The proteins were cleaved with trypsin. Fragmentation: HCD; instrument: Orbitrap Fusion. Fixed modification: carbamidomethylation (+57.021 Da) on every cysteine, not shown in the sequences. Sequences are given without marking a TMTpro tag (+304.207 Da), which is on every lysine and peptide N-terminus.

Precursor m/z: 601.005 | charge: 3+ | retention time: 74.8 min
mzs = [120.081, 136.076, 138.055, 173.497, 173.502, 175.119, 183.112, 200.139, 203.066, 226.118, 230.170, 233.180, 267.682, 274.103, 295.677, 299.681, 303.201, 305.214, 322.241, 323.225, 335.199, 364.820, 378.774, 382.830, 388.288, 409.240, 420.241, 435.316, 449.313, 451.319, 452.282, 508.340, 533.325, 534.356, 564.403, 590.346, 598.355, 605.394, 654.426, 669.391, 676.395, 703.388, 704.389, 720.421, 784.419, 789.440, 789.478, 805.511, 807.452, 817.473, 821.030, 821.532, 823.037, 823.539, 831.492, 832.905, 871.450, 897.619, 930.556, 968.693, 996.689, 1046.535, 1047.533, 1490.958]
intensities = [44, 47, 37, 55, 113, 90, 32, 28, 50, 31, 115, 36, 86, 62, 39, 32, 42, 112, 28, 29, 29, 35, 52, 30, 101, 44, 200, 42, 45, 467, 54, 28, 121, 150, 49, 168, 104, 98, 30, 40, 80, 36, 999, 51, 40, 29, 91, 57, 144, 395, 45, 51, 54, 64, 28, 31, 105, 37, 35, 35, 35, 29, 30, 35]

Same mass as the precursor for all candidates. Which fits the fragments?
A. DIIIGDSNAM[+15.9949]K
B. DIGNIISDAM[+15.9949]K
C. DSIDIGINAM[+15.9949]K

Answer: B, DIGNIISDAM[+15.9949]K. b and y ions that find a matching peak: 7 for A, 13 for B and 6 for C.

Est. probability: 99%
Peak labels:
* 203.066 = int. SD
* 267.682 = y2-CH4SO++
* 274.103 = int. SDA
* 299.681 = y2++
* 303.201 = y3-CH4SO++
* 305.214 = intact tag
* 335.199 = y3++
* 420.241 = b1
* 451.319 = y1
* 533.325 = b2
* 534.356 = y2-CH4SO
* 590.346 = b3
* 598.355 = y2
* 605.394 = y3-CH4SO
* 669.391 = y3
* 676.395 = a4
* 704.389 = b4
* 720.421 = y4-CH4SO
* 784.419 = y4
* 789.478 = a5
* 807.452 = y5-CH4SO
* 817.473 = b5
* 871.450 = y5
* 930.556 = b6